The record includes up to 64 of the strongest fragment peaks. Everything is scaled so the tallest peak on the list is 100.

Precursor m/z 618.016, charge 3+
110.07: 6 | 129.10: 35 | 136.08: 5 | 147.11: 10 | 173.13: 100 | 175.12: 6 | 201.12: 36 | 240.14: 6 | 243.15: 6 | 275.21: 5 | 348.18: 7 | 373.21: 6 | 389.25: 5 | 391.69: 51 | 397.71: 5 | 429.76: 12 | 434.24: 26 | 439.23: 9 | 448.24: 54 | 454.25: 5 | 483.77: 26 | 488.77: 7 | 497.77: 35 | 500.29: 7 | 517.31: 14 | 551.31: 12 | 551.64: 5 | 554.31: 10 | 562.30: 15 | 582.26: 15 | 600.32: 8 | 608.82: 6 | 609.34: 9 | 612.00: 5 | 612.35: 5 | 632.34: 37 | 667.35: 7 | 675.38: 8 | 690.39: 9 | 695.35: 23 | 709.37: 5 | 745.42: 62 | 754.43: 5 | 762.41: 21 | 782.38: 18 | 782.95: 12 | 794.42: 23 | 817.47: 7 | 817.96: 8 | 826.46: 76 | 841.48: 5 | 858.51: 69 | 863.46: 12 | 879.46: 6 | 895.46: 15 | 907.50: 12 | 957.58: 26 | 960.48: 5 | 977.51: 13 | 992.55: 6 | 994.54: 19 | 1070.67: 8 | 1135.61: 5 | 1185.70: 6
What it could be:
1. SLSGKGHDLVILDQNKK (50%)
2. SLSGKGHDLVLLDQNKK (50%)
Explained peaks, taking the likeliest candidate: 147.11 -> y1; 275.21 -> y2; 389.25 -> y3; 517.31 -> y4; 632.34 -> y5; 745.42 -> y6; 373.21 -> y6++; 858.51 -> y7; 429.76 -> y7++; 957.58 -> y8; 1070.67 -> y9; 1185.70 -> y10; 690.39 -> y12++; 754.43 -> y13++; 782.95 -> y14++; 826.46 -> y15++; 551.31 -> y15+++; 201.12 -> b2; 667.35 -> b7; 782.38 -> b8; 391.69 -> b8++; 895.46 -> b9; 448.24 -> b9++; 994.54 -> b10; 497.77 -> b10++; 554.31 -> b11++; 129.10 -> y1-H2O; 500.29 -> y4-NH3; 841.48 -> y7-NH3; 817.96 -> y15-NH3++; 439.23 -> b9-H2O++; 977.51 -> b10-NH3; 488.77 -> b10-H2O++; 173.13 -> a2; 243.15 -> NK internal; 110.07 -> imm H

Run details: Species listed for the study: Nitratidesulfovibrio vulgaris str. Hildenborough and Methanococcus maripaludis S2. Experimental condition: treatment: monoculture; material: whole cells; medium: CCMA medium, anaerobic, 37 °C; time: stationary phase. The sample was digested using trypsin. Instrument: Orbitrap Exploris 480 (fragmentation by HCD).